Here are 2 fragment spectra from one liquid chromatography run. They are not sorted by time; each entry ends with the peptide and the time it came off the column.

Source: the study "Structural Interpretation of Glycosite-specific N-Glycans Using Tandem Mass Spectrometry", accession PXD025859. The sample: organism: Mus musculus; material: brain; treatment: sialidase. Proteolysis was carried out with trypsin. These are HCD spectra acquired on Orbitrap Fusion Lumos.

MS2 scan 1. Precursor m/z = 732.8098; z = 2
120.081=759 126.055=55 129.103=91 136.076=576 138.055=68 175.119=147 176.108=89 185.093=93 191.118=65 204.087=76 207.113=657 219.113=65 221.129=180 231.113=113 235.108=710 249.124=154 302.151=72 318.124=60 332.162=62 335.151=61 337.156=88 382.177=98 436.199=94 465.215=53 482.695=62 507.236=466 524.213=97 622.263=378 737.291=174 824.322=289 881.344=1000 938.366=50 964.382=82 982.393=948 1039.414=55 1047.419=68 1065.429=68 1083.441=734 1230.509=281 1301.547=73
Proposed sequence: YAFTTGSDDATC[Carbamidomethyl]R (almost certain)
Labelled peaks: 120.081: imm F, 136.076: imm Y, 175.119: y1, 191.118: internal AF-CO, 207.113: a2, 219.113: internal AF, 221.129: internal FT-CO, 231.113: internal FT-H2O, 235.108: b2, 249.124: internal FT, 318.124: y2-NH3, 335.151: y2, 382.177: b3, 436.199: y3, 465.215: b4-H2O, 482.695: y9-H2O++, 507.236: y4, 622.263: y5, 737.291: y6, 824.322: y7, 881.344: y8, 964.382: y9-H2O, 982.393: y9, 1065.429: y10-H2O, 1083.441: y10, 1230.509: y11, 1301.547: y12
Elution time: 45.1 minutes

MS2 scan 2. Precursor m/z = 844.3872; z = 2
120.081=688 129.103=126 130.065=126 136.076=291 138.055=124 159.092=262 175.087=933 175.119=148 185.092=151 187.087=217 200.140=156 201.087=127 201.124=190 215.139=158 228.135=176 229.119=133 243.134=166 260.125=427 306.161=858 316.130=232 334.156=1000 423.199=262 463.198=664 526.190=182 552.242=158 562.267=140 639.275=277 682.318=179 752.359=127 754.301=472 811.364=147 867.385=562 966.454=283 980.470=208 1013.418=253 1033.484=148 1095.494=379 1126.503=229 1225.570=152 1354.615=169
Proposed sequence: FWEVISDEHGIDPSG (almost certain)
Labelled peaks: 120.081: imm F, 159.092: imm W, 185.092: internal PS, 201.124: internal IS, 229.119: internal EV, 260.125: y3, 306.161: a2, 316.130: internal WE, 334.156: b2, 423.199: internal HGID, 463.198: b3, 562.267: b4, 682.318: y7, 811.364: y8, 1013.418: y10, 1126.503: y11, 1225.570: y12, 1354.615: y13
Elution time: 75.3 minutes